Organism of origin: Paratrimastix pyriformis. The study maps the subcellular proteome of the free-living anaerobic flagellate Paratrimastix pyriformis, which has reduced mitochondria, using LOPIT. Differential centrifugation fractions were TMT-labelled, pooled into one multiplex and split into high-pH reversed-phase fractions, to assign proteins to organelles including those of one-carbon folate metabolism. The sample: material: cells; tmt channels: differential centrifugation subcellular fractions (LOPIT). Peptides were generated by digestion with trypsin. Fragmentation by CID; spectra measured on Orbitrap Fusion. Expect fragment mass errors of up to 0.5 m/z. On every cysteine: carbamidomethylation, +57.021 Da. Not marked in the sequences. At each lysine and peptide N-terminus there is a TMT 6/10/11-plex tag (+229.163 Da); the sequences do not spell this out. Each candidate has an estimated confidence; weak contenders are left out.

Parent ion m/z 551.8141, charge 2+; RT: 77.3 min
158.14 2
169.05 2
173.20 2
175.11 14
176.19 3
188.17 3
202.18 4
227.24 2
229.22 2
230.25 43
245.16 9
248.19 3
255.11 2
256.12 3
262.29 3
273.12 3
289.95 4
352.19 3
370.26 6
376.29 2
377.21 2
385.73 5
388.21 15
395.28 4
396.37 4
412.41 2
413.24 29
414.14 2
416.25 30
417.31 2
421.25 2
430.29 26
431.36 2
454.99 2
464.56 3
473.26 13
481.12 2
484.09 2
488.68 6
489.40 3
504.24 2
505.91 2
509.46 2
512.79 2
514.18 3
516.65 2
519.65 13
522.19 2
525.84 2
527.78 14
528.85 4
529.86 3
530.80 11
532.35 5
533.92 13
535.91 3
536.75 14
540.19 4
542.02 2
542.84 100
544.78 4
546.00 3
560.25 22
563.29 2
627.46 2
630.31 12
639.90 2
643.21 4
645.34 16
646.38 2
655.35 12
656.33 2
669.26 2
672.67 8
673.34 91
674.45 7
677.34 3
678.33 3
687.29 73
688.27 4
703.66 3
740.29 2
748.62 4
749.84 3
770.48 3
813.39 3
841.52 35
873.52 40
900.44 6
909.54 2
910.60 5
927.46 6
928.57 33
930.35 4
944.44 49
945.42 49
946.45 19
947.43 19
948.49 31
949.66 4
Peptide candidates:
1. WGSLPASR [0.99]
Molecular formula: C47[13C]4H80N13[15N]O13
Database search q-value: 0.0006
Protein match: Vesicle-fusing ATPase (PAPYR_9960, A0ABQ8UCR1)
Location: 459-466
Protein's organism: Paratrimastix pyriformis
What each peak is:
542.84,prec-H2O²⁺
673.34,b(4)
687.29,y(7)
841.52,b(6)
928.57,b(7)
416.25,b(1)
413.24,y(4)-NH3
430.29,y(4)
560.25,b(3)
645.34,a(4)
388.21,a(1)
175.11,y(1)
473.26,b(2)
630.31,y(6)
655.35,b(4)-H2O
245.16,y(2)-NH3
674.45,b(4) M+1
532.35,a(3)
688.27,y(7) M+1
770.48,b(5)
262.29,y(2)
158.14,y(1)-NH3
431.36,y(4) M+1
417.31,b(1) M+1
414.14,y(4)-NH3 M+1
656.33,b(4)-H2O M+1